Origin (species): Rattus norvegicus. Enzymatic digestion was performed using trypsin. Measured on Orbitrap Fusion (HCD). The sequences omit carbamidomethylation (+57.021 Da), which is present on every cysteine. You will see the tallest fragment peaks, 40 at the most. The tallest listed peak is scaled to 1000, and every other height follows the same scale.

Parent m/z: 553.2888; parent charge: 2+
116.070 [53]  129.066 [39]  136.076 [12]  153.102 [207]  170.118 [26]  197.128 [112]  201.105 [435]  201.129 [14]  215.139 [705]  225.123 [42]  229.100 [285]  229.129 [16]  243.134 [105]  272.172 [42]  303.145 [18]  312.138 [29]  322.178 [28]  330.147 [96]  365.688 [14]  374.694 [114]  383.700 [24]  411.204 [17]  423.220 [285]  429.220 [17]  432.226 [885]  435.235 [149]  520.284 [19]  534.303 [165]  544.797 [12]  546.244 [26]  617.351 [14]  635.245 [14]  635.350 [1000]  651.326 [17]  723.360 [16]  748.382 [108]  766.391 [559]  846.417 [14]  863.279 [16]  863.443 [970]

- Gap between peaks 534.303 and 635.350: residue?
  Observed 101.047, residue mass 101.048, matched to threonine (T).

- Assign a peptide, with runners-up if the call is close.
  EIPMTVYRP
Confidence: 0.99

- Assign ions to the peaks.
  116.070 y1, 136.076 imm(Y), 201.105 int. PM-CO, 215.139 a2, 225.123 b2-H2O, 229.100 int. PM, 243.134 b2, 272.172 y2, 312.138 int. PMT-H2O, 322.178 b3-H2O, 330.147 int. PMT, 374.694 y6-H2O 2+, 383.700 y6 2+, 423.220 y7-H2O 2+, 432.226 y7 2+, 435.235 y3, 520.284 int. TVYR, 534.303 y4, 635.350 y5, 748.382 y6-H2O, 766.391 y6, 846.417 y7-NH3, 863.443 y7

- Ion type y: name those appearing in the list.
  y1, y2, y3, y4, y5, y6 and y7.